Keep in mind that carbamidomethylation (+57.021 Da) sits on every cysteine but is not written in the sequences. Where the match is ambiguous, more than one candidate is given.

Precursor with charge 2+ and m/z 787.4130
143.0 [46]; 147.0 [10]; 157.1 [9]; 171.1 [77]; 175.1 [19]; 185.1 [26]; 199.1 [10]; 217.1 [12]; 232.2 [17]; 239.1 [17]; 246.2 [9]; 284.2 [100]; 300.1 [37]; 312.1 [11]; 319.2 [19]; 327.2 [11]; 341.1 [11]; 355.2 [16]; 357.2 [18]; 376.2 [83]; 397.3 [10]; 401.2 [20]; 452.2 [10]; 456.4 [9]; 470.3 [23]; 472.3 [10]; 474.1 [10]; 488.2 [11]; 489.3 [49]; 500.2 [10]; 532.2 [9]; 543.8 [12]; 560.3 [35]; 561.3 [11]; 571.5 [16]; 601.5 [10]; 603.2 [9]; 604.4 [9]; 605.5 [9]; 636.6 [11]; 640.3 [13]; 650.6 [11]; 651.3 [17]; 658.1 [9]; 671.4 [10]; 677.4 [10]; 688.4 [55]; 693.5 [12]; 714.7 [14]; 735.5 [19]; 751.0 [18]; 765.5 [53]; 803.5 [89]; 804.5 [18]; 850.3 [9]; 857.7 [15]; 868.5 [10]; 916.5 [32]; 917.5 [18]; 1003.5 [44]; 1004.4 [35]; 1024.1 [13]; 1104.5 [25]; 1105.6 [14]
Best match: AVIADTSLDQALGSGR [0.99]
Mods: none
Precursor error: +0.4 ppm
Explained intensity: 62%
Bond coverage: 14 of 15
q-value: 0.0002
From protein: Protease modulator HflK (N4G62_08620, A0ABU5LQ82)
Precursor neutral mass: 1572.811 Da
Stretches of unproven order: A1-V2
Peaks accounted for: a2+ 143.0, y1-H2O+ 157.1, b2+ 171.1, y1+ 175.1, y2+ 232.2, b3+ 284.2, y3+ 319.2, a4+ 327.2, b4+ 355.2, y4+ 376.2, b5-H2O+ 452.2, b5+ 470.3, y5+ 489.3, y6+ 560.3, y6+ M+1 561.3, b7-H2O+ 640.3, y7+ 688.4, y8+ 803.5, y8+ M+1 804.5, b9-H2O+ 868.5, y9+ 916.5, y9+ M+1 917.5, y10+ 1003.5, y10+ M+1 1004.4, y11+ 1104.5, y11+ M+1 1105.6

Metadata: The study covers Rhizobium sp. Leaf68 and Sphingomonas sp. Leaf257. Proteolysis was carried out with trypsin. Recorded with HCD fragmentation (instrument: Orbitrap Fusion). The fragment scans are low resolution (about ±0.5 m/z).